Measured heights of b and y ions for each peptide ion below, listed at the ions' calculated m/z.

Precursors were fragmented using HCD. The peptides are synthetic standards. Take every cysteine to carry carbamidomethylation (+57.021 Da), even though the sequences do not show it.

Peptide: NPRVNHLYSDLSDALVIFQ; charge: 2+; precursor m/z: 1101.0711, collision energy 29
(147.076, 11) [y1]  (294.145, 18) [y2]  (407.229, 2) [y3]
(467.272, 1) [b4]  (506.297, 2) [y4]  (581.315, 3) [b5]
(598.794, 5) [b10(2+)]  (655.336, 4) [b11(2+)]  (698.852, 4) [b12(2+)]
(718.374, 4) [b6]  (756.365, 31) [b13(2+)]  (791.884, 100) [b14(2+)]
(831.458, 8) [b7]  (848.426, 97) [b15(2+)]  (897.960, 89) [b16(2+)]
(954.502, 35) [b17(2+)]  (994.522, 7) [b8]  (995.523, 2) [y17(2+)]
(1028.036, 9) [b18(2+)]  (1081.554, 2) [b9]  (1196.581, 6) [b10]
(1309.665, 3) [b11]  (1396.697, 2) [b12]  (1511.724, 5) [b13]
(1582.761, 3) [b14]  (1695.845, 6) [b15]  (1794.913, 7) [b16]
(1907.997, 4) [b17]

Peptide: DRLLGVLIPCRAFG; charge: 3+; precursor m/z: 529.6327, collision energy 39
(223.108, 1) [y2]  (272.135, 2) [b2]  (354.168, 26) [y6(2+)]
(450.246, 4) [y4]  (555.325, 14) [b5]  (610.277, 16) [y5]
(654.393, 48) [b6]  (707.329, 100) [y6]  (767.477, 54) [b7]
(820.413, 5) [y7]  (880.561, 4) [b8]

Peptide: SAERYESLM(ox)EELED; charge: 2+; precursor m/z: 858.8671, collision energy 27
(134.045, 9) [y1]  (159.076, 6) [b2]  (263.087, 33) [y2]
(376.171, 25) [y3]  (444.220, 14) [b4]  (468.725, 3) [b8(2+)]
(505.214, 8) [y4]  (542.242, 38) [b9(2+)]  (606.764, 62) [b10(2+)]
(634.257, 5) [y5]  (671.285, 89) [b11(2+)]  (727.827, 19) [b12(2+)]
(736.326, 68) [b6]  (781.292, 8) [y6]  (792.348, 11) [b13(2+)]
(823.358, 27) [b7]  (936.442, 83) [b8]  (981.408, 3) [y8]
(1083.478, 57) [b9]  (1212.520, 35) [b10]  (1341.563, 100) [b11]
(1454.647, 46) [b12]

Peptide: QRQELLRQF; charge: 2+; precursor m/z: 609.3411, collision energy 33
(166.086, 60) [y1]  (450.246, 19) [y3]  (462.772, 100) [b7(2+)]
(526.802, 84) [b8(2+)]  (542.268, 35) [b4]  (545.312, 33) [y8(2+)]
(563.330, 21) [y4]  (655.352, 37) [b5]  (676.414, 40) [y5]
(768.436, 40) [b6]  (933.515, 72) [y7]

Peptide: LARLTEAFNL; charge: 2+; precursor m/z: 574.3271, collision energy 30
(132.102, 100) [y1]  (185.128, 21) [b2]  (246.145, 43) [y2]
(341.230, 7) [b3]  (342.706, 5) [b6(2+)]  (378.224, 16) [b7(2+)]
(393.213, 5) [y3]  (451.758, 8) [b8(2+)]  (464.250, 6) [y4]
(508.780, 8) [b9(2+)]  (517.785, 7) [y9(2+)]  (555.361, 9) [b5]
(684.404, 55) [b6]  (755.441, 98) [b7]  (902.509, 99) [b8]
(1016.552, 81) [b9]  (1034.563, 6) [y9]

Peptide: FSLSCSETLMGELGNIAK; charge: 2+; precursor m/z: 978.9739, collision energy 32
(147.113, 7) [y1]  (218.150, 31) [y2]  (235.108, 48) [b2]
(331.234, 14) [y3]  (435.224, 11) [b4]  (445.277, 10) [y4]
(502.298, 53) [y5]  (615.382, 52) [y6]  (801.446, 100) [y8]
(932.487, 94) [y9]  (1045.571, 47) [y10]  (1146.619, 78) [y11]
(1275.661, 28) [y12]  (1362.693, 59) [y13]  (1522.724, 44) [y14]
(1609.756, 15) [y15]

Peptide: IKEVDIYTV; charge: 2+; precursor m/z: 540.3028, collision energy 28
(118.086, 44) [y1]  (219.134, 100) [y2]  (242.186, 18) [b2]
(371.229, 9) [b3]  (382.197, 11) [y3]  (431.239, 7) [b7(2+)]
(470.297, 9) [b4]  (481.763, 15) [b8(2+)]  (585.324, 26) [b5]
(698.408, 51) [b6]  (861.472, 68) [b7]  (962.519, 26) [b8]
(966.514, 8) [y8]

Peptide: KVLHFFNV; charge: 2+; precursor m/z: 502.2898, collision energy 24
(118.086, 13) [y1]  (228.171, 4) [b2]  (232.129, 51) [y2]
(341.255, 19) [b3]  (379.198, 16) [y3]  (386.729, 14) [b6(2+)]
(443.750, 100) [b7(2+)]  (478.314, 32) [b4]  (526.266, 15) [y4]
(625.382, 20) [b5]  (663.325, 22) [y5]  (772.450, 45) [b6]
(776.409, 22) [y6]  (875.477, 17) [y7]  (886.493, 16) [b7]

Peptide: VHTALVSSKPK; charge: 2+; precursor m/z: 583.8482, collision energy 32
(147.113, 6) [y1]  (237.135, 100) [b2]  (244.166, 40) [y2]
(338.182, 20) [b3]  (372.261, 2) [y3]  (409.219, 7) [b4]
(459.293, 4) [y4]  (510.795, 1) [b10(2+)]  (522.303, 10) [b5]
(534.314, 37) [y10(2+)]  (546.325, 13) [y5]  (621.372, 7) [b6]
(645.393, 12) [y6]  (708.404, 1) [b7]  (758.477, 14) [y7]
(829.514, 29) [y8]  (923.531, 4) [b9]  (930.562, 91) [y9]

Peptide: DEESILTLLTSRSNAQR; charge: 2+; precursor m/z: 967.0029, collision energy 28
(175.119, 13) [y1]  (245.077, 2) [b2]  (303.178, 1) [y2]
(374.119, 3) [b3]  (374.215, 2) [y3]  (461.151, 5) [b4]
(488.258, 1) [y4]  (573.323, 2) [y10(2+)]  (574.235, 3) [b5]
(575.290, 5) [y5]  (623.847, 2) [y11(2+)]  (680.389, 2) [y12(2+)]
(687.320, 2) [b6]  (736.931, 2) [y13(2+)]  (780.447, 21) [y14(2+)]
(788.367, 2) [b7]  (844.968, 19) [y15(2+)]  (901.451, 2) [b8]
(909.489, 100) [y16(2+)]  (919.470, 2) [y8]  (1032.554, 2) [y9]
(1630.828, 1) [b15]